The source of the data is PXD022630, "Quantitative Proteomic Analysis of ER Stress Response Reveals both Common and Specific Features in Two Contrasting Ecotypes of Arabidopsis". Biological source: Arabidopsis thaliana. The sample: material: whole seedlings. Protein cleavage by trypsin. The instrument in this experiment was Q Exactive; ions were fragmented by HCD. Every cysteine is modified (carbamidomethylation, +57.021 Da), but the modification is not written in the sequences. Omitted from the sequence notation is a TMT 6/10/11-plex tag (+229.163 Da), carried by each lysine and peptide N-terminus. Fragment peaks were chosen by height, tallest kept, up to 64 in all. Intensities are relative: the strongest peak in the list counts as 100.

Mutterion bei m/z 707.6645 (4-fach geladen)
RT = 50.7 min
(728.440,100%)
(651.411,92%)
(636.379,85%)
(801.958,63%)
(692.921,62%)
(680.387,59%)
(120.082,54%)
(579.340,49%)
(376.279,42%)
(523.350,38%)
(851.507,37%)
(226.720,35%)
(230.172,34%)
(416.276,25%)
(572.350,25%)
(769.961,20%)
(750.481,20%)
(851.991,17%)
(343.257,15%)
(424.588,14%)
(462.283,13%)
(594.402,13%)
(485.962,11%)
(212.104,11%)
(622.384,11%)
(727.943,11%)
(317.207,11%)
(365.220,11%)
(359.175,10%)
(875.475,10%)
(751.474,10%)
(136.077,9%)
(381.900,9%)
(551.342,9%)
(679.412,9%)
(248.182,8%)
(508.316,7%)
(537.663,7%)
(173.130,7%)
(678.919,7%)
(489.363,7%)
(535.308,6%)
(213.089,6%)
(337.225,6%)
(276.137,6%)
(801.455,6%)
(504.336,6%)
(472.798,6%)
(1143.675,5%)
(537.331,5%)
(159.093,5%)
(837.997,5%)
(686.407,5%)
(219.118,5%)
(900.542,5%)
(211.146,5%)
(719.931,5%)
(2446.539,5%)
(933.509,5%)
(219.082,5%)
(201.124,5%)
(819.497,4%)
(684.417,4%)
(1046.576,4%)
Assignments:
y1 +K	376.279
y2 +F	523.350
y4 +GA	651.411
y5 +V	750.481
b4++	472.798
b5++ +A	508.316
b6 +Q	1143.675
b6++	572.350
b7++ +Q	636.379
b8++ +L	692.921
b9++ +A	728.440
b10++ +M(ox)	801.958
y15-H2O++	933.509
b8-NH3++	684.417
b9-NH3++	719.931
internal TV-CO	173.130
internal TV	201.124
internal AM(ox)	219.082
internal AF	219.118
internal FQ	276.137
immonium F	120.082
whole tag	230.172
y5 isotope	751.474
Suggested sequence: VKEEAQQLAM(ox)VFQTVGAFK
Posterior probability: 0.99
Modifications: oxidation on M10
Theoretical neutral mass: 2826.5922 Da
Error: +13.0 ppm
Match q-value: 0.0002
Stretches of unproven order: V1-E4, V11-T14, G16-A17